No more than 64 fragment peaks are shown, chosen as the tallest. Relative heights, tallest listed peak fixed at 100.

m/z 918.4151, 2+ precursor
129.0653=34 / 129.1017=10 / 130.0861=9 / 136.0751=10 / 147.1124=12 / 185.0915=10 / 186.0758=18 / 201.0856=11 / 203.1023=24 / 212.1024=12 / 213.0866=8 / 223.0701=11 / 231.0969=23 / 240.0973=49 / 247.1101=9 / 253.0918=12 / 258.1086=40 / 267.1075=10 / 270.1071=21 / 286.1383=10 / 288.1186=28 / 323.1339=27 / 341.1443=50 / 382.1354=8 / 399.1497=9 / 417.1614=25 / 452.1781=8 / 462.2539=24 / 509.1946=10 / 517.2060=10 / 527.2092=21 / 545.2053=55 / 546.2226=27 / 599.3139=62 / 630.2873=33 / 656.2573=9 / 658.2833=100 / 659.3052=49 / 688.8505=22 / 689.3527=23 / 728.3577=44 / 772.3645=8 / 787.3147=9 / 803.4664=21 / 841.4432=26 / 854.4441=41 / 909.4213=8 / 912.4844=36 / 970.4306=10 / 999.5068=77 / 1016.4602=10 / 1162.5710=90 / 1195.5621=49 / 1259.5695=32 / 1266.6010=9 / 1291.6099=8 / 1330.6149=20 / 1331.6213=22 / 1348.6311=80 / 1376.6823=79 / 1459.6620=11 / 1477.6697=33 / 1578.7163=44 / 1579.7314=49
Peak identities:
* 147.11 = y1+
* 462.25 = y4+
* 599.31 = y5+
* 728.36 = y6+
* 841.44 = y7+
* 912.48 = y8+
* 999.51 = y9+
* 1162.57 = y10+
* 1291.61 = y11+
* 1348.63 = y12+
* 1477.67 = y13+
* 1578.72 = y14+
* 258.11 = b2+
* 129.10 = y1-H2O+
* 130.09 = y1-NH3+
* 1330.61 = y12-H2O+
* 1331.62 = y12-NH3+
* 1459.66 = y13-H2O+
* 240.10 = b2-H2O+
* 341.14 = b3-H2O+
* 527.21 = b5-H2O+
* 656.26 = b6-H2O+
* 787.31 = b14-NH3++
* 909.42 = p-H2O++
* 203.10 = internal-TE-CO
* 213.09 = internal-TE-H2O
* 231.10 = internal-TE
* 267.11 = internal-EH
* 270.11 = internal-TEG-H2O
* 288.12 = internal-TEG
* 417.16 = internal-TEGE
* 136.08 = immonium Y
* 1579.73 = y14+ isotope
Rank 1: EQTEGEYSALEHESVK
Match probability: 0.99
Elemental formula: C77H118N20O32
Mass error: -3.5 ppm
Matched intensity: 57%
Backbone bonds with an ion: 12 of 15
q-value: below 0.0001
From protein: Isocitrate dehydrogenase [NAD] subunit, mitochondrial (MEDL_6289, A0A8S3Q4Y3)
Position in protein: 167-182
Neutral mass: 1834.816 Da
Residues whose order the peaks leave open: E1-Q2, E13-V15

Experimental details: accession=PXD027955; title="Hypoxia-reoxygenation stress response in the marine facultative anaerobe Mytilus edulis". Sampled organism(s): Mytilus edulis. Sample conditions: material: digestive gland mitochondria; extract: phosphoprotein enrichment; treatment: hypoxia-reoxygenation (10 min anoxia, 15 min reoxygenation). Cleaved with trypsin. Mass spectrometer: Q Exactive.